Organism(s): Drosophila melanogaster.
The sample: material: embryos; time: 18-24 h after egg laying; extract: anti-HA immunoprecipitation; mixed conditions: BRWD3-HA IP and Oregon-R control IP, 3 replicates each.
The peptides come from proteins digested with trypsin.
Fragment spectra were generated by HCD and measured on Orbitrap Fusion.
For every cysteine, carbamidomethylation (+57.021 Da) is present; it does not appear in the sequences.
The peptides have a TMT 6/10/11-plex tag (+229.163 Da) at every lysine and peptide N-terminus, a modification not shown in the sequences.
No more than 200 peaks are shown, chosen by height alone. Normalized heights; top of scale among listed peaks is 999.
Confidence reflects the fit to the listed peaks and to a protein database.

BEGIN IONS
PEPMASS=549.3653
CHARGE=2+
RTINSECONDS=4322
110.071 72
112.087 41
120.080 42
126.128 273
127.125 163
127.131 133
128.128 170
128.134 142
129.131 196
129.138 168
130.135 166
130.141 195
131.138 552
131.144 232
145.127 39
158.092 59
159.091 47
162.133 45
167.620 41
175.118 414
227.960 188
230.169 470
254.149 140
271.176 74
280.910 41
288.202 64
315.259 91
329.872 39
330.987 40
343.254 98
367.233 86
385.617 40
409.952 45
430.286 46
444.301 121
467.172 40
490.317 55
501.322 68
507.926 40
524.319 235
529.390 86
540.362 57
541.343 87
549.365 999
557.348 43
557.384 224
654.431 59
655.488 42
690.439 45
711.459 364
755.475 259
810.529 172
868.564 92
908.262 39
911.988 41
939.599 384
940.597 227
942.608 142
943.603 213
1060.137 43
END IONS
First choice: ITLPGVLR (high)
Formula: C48[13C]4H93N12[15N]O12 | Calculated mass: 1096.7171 Da | Precursor mass error: -1.0 ppm | Explained intensity: 75% | Cleavages seen: 7 of 7 | Measured neutral mass: 1096.716 Da
Explained peaks:
175.118 y1
288.202 y2
541.343 y5
271.176 y5^2
755.475 y7
343.254 b1
444.301 b2
557.384 b3
654.431 b4
711.459 b5
810.529 b6
158.092 y1-NH3
524.319 y5-NH3
315.259 a1
529.390 a3
540.362 precursor-H2O^2
549.365 precursor^2
254.149 int(PGV)
367.233 int(LPGV)
112.087 imm(R-NH3)
230.169 intact tag
126.128 reporter ion
127.125 reporter ion
127.131 reporter ion
128.128 reporter ion
128.134 reporter ion
129.131 reporter ion
129.138 reporter ion
130.135 reporter ion
130.141 reporter ion
131.138 reporter ion
131.144 reporter ion